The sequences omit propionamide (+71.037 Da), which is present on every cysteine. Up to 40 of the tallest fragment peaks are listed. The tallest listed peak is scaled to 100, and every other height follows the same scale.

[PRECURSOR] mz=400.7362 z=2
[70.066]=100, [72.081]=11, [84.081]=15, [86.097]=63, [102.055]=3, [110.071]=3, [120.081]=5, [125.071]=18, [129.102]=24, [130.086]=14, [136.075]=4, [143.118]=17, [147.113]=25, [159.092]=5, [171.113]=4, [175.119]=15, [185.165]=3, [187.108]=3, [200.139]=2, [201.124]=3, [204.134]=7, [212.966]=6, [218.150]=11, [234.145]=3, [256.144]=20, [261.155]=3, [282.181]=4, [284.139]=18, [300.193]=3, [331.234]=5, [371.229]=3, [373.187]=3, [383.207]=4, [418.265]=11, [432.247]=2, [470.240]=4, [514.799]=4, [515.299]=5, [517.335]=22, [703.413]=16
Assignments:
147.113  y1
218.150  y2
331.234  y3
418.265  y4
517.335  y5
703.413  y6
284.139  b2
383.207  b3
470.240  b4
129.102  y1-H2O
130.086  y1-NH3
200.139  y2-H2O
201.124  y2-NH3
256.144  a2
187.108  int VS
282.181  int VSL-H2O
300.193  int VSL
371.229  int VSLA
373.187  int WVS
70.066  imm. P
72.081  imm. V
84.081  imm. K-NH3
86.097  imm. L/I
159.092  imm. W
Peptide: PWVSLAK - very high, 99%
Elemental formula: C39H61N9O9 | Error: -1.7 ppm | Explained intensity: 79% | Bond coverage: 6 of 6 | Neutral mass: 799.458 Da | Order taken from the database: none

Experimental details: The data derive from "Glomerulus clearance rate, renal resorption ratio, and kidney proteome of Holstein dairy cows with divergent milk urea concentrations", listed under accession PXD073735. Sample from Bos taurus. Experimental condition: strain: German Holstein; material: kidney cortex and medulla; medium: total mixed ration, 15% crude protein. Peptides were produced with trypsin as the protease. MS used: Q Exactive HF.